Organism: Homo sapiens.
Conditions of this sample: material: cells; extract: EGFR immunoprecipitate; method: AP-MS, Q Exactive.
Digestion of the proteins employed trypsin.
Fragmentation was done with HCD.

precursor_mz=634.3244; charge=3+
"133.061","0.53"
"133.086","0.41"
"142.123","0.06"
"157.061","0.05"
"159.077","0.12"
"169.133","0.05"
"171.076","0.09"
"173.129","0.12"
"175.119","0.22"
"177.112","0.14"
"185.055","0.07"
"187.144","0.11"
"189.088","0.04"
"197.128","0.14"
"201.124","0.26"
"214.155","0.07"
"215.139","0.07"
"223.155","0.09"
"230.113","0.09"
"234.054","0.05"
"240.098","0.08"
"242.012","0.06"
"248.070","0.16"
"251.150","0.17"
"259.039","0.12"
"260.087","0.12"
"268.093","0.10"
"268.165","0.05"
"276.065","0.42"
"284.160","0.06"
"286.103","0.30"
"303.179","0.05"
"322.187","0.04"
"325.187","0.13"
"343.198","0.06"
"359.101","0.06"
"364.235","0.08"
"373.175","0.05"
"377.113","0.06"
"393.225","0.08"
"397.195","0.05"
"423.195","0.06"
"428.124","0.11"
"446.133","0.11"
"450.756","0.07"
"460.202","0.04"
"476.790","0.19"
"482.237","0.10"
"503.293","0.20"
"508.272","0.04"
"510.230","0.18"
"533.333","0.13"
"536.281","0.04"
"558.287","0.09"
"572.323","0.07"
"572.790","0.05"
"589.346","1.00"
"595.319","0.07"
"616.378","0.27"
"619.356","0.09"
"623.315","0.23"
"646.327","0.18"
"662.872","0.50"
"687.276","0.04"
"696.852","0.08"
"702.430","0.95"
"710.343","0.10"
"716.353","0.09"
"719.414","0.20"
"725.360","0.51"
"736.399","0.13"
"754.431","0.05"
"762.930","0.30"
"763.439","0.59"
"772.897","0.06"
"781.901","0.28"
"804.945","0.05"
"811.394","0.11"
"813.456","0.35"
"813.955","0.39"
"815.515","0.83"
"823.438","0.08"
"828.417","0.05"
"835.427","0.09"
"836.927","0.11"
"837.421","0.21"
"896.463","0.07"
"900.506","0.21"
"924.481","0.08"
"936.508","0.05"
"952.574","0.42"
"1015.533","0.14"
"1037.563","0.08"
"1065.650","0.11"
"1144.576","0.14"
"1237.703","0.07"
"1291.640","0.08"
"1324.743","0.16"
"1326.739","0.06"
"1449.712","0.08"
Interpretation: N(+0.98)C(+57.02)TSISGDLHILPVAFR
Probability correct: 0.99
Next best: n/a
Modified residues: deamidation on N1 and carbamidomethylation on C2 | Share of listed intensity explained: 51% | Taxon: Homo sapiens | Order not fixed by the main ion series: N1-C2, G7-D8, P13-V14
Peak identities:
- 175.119: y_1
- 322.187: y_2
- 393.225: y_3
- 589.346: y_5
- 702.430: y_6
- 815.515: y_7
- 952.574: y_8
- 476.790: y_8²⁺
- 1065.650: y_9
- 533.333: y_9²⁺
- 1237.703: y_11
- 619.356: y_11²⁺
- 1324.743: y_12
- 662.872: y_12²⁺
- 719.414: y_13²⁺
- 762.930: y_14²⁺
- 813.456: y_15²⁺
- 276.065: b_2
- 377.113: b_3
- 572.323: y_5-NH3
- 804.945: y_15-NH3²⁺
- 259.039: b_2-NH3
- 359.101: b_3-H2O
- 446.133: b_4-H2O
- 248.070: a_2
- 169.133: internal PV-CO
- 171.076: internal TS-H2O
- 173.129: internal SI-CO
- 189.088: internal TS
- 197.128: internal PV
- 201.124: internal SI
- 223.155: internal LH-CO
- 251.150: internal LH
- 260.087: internal SGD
- 268.165: internal PVA
- 364.235: internal LHI
- 423.195: internal GDLH
- 813.955: y_15²⁺ 13C